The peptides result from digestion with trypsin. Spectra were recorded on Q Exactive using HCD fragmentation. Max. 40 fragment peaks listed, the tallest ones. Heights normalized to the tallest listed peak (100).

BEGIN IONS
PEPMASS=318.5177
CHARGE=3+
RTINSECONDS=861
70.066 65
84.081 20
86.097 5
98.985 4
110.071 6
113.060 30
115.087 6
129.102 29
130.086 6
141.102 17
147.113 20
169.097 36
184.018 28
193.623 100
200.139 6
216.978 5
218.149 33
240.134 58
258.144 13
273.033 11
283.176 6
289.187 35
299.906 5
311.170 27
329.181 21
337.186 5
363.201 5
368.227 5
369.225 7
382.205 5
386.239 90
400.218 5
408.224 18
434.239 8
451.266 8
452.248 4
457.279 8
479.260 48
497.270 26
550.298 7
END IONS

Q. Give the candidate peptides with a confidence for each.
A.
1. EKPAAAPAAK (98%)

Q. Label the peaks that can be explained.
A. 70.07 [immonium P]; 84.08 [immonium K-NH3]; 129.10 [y1-H2O]; 130.09 [y1-NH3]; 147.11 [y1]; 169.10 [b3-H2O++]; 193.62 [y4++]; 200.14 [y2-H2O]; 218.15 [y2]; 240.13 [b2-H2O]; 258.14 [b2]; 289.19 [y3]; 311.17 [PAAA internal]; 337.19 [b3-H2O]; 368.23 [y4-H2O]; 386.24 [y4]; 408.22 [b4-H2O]; 457.28 [y5]; 479.26 [b5-H2O]; 497.27 [b5]; 550.30 [b6-H2O]